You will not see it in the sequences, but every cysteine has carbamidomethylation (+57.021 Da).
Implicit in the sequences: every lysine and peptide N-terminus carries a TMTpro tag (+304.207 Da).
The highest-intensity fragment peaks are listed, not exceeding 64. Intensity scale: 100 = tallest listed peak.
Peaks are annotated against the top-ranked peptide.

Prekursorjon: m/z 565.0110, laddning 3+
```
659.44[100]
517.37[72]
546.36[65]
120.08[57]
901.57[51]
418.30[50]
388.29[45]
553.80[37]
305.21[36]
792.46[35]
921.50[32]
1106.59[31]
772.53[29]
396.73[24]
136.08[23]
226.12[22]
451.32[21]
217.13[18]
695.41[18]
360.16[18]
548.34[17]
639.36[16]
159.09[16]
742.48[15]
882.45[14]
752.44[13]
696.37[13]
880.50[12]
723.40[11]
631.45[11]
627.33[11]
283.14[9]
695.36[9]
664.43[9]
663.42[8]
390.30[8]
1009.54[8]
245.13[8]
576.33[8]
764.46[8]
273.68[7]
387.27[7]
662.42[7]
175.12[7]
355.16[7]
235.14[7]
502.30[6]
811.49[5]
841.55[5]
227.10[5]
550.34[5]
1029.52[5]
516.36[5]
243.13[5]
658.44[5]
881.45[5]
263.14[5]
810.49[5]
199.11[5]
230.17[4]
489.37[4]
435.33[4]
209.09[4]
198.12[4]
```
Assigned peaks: 120.08 is imm F, 199.11 is internal EP-CO, 209.09 is internal EP-H2O, 217.13 is internal PF-CO, 227.10 is internal EP, 243.13 is internal LE, 245.13 is internal PF, 305.21 is cleaved tag, 390.30 is a1, 396.73 is y4++, 418.30 is b1, 451.32 is y1, 546.36 is b2, 548.34 is y2, 631.45 is a3, 659.44 is b3, 695.41 is y3, 772.53 is b4, 792.46 is y4, 901.57 is b5, 921.50 is y5
Suggested sequence: LQLLEPFD[-18.0106]K
How sure: highly likely, 90%
PTMs: dehydration on D8; Mass error: +0.3 ppm; Intensity explained: 53%; Backbone bonds with an ion: 8 of 8; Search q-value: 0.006; Source protein: Aconitate hydratase, mitochondrial (Aco2, Q99KI0); Organism: Mus musculus; Residues the ladder does not order: none

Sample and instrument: The sample analysed here came from Mus musculus. The peptides result from digestion with trypsin. Which fragmentation method? HCD.